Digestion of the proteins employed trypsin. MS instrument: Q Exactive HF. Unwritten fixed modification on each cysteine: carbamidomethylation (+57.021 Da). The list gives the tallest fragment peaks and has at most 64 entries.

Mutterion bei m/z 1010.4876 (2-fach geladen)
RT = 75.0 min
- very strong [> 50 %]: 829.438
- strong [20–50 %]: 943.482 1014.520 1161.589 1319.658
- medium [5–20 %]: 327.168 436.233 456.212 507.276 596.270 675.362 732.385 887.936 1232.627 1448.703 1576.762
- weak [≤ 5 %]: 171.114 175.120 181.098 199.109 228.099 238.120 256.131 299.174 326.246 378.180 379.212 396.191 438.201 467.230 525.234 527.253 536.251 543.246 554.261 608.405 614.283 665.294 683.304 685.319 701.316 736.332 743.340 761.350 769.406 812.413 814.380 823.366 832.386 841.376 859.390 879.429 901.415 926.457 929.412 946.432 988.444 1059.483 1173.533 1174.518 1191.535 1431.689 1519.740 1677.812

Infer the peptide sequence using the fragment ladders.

Precursor m/z = 1010.4876, charge = 2+, neutral mass = 2018.961 Da.

y series (read from the C-terminus; start 19.018, water plus a proton):
y1 175.120: +156.102 = R
y3 379.212: +204.092 = tentatively F + G, order unknown
y4 436.233: +57.021 = G
y5 507.276: +71.043 = A
y7 675.362: +168.086 = tentatively A + P, order unknown
y8 732.385: +57.023 = G
y9 829.438: +97.053 = P
y10 943.482: +114.044 = N
y11 1014.520: +71.038 = A
y12 1161.589: +147.069 = F
y13 1232.627: +71.038 = A
y14 1319.658: +87.031 = S
y15 1448.703: +129.045 = E
y16 1519.740: +71.037 = A
y17 1576.762: +57.022 = G
y18 1677.812: +101.050 = T
How far from the last y ion to MH+? 342.16 = an unassigned stretch

b-ion series, N-terminus onward, starting at 1.007 (a proton):
b? 701.316: +700.309 = an unassigned stretch
b? 859.390: +158.074 = tentatively A + S, or G + T, order unknown
b? 1191.535: +332.145 = an unassigned stretch

From these steps alone: <342.16>TGAESAFANPG<168.086>AG<204.092>R.

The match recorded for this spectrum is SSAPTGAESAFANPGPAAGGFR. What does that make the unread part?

The gap of 342.16 is SSAP, calculated 342.154.
The gap of 168.086 is PA, calculated 168.090.
The gap of 204.092 is GF, calculated 204.090.
Calculated mass 2018.945 Da; observed 2018.961 Da.

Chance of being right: 99%
Annotation: 175.120: y1+, 379.212: y3+, 436.233: y4+, 507.276: y5+, 675.362: y7+, 732.385: y8+, 829.438: y9+, 943.482: y10+, 1014.520: y11+, 1161.589: y12+, 1232.627: y13+, 1319.658: y14+, 1448.703: y15+, 1519.740: y16+, 1576.762: y17+, 1677.812: y18+, 887.936: y19++, 701.316: b8+, 859.390: b10+, 1191.535: b13+, 812.413: y9-NH3+, 926.457: y10-NH3+, 879.429: y19-NH3++, 228.099: b3-H2O+, 554.261: b7-H2O+, 683.304: b8-H2O+, 841.376: b10-H2O+, 988.444: b11-H2O+, 1059.483: b12-H2O+, 1173.533: b13-H2O+, 1174.518: b13-NH3+, 171.114: internal PT-CO, 181.098: internal PT-H2O, 199.109: internal PT, 238.120: internal SAP-H2O, 256.131: internal SAP, 327.168: internal APTG, 456.212: internal PTGAE, 543.246: internal PTGAES